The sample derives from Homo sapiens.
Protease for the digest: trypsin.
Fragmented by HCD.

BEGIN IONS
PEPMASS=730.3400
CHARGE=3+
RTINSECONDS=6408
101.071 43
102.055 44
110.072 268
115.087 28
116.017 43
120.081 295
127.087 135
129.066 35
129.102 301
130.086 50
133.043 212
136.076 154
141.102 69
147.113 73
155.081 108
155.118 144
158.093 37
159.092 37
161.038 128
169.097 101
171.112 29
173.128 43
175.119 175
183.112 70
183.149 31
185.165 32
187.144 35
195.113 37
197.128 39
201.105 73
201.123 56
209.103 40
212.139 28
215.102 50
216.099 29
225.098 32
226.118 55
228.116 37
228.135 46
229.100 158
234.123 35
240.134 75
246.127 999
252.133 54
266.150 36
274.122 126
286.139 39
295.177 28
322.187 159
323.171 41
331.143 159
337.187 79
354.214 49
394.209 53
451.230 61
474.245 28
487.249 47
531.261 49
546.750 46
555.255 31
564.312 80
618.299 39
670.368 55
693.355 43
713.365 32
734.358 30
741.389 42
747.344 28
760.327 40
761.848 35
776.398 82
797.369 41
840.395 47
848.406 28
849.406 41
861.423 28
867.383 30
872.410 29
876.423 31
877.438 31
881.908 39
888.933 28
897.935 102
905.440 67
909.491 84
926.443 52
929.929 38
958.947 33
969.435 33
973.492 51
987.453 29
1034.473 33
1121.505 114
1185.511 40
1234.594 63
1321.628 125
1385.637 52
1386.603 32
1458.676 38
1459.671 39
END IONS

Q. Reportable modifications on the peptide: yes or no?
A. Yes. What should be reported: carbamidomethylation on C1 and oxidation on M14.

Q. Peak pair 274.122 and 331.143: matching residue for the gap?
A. The peaks are 57.021 apart, matching glycine (G) with residue mass 57.021.

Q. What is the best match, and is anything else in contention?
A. C[Carbamidomethyl]LGPPAAHSLSEEM[Oxidation]ELEFR
Assignment confidence: almost certain, 99%

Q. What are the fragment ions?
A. immonium E at 102.055 | immonium H at 110.072 | immonium F at 120.081 | a1 at 133.043 | y1-17 at 158.093 | y1 at 175.119 | y3^2 at 226.118 | PAA internal at 240.134 | a2 at 246.127 | GPP internal at 252.133 | PPA internal at 266.150 | b2 at 274.122 | y2 at 322.187 | GPPA internal at 323.171 | b3 at 331.143 | PPAA internal at 337.187 | y3 at 451.230 | PPAAH internal at 474.245 | y4 at 564.312 | y5 at 693.355 | y12^2 at 761.848 | y6-64 at 776.398 | y13^2 at 797.369 | y6 at 840.395 | y15-18^2 at 872.410 | y16-64^2 at 897.935 | y7-64 at 905.440 | y16^2 at 929.929 | y7 at 969.435 | y8-64 at 1034.473 | y9-64 at 1121.505 | y9 at 1185.511 | y10-64 at 1234.594 | y11-64 at 1321.628 | y11 at 1385.637 | y12-64 at 1458.676 | y12-64 iso1 at 1459.671

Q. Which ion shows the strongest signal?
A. Ion a2 is the peak at m/z 246.127: the first 2 residues (CL), charge 1+, minus CO.